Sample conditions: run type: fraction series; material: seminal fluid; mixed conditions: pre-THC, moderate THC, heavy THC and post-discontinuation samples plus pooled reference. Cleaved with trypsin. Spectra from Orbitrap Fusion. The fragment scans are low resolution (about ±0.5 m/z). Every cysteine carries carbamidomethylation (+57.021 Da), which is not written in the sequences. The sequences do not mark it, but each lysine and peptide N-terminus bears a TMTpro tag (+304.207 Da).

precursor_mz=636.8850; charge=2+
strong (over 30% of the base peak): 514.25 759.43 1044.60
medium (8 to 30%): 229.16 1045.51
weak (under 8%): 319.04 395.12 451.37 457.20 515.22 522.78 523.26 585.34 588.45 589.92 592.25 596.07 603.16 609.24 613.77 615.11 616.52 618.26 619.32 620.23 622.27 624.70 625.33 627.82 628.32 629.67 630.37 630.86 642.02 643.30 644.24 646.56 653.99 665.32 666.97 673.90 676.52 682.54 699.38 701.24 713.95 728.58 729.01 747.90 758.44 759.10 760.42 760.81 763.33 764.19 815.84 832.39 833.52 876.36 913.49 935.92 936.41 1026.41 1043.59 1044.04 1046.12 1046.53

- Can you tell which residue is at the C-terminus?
  L/I = leucine or isoleucine.

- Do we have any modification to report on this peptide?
  No, none to report.

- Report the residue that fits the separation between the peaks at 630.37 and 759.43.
  For a gap of 129.06, the match is glutamate (E), with residue mass 129.04.

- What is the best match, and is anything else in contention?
  VIIEPGMPL, probable, 95%

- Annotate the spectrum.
  229.16	y2
514.25	y5
643.30	y6
630.37	b3
759.43	b4
1044.60	b7
625.33	y6-H2O
627.82	parent-H2O 2+
515.22	y5 isotope
644.24	y6 isotope
760.42	b4 isotope
1045.51	b7 isotope

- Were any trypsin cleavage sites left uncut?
  No, none.

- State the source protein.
  Inactive ribonuclease-like protein 9 (RNASE9, Q7YRH3), residues 68 to 76 (not unique: other genes encoding it, 6).

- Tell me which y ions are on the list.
  y2, y5 and y6.

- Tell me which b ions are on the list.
  b3, b4 and b7.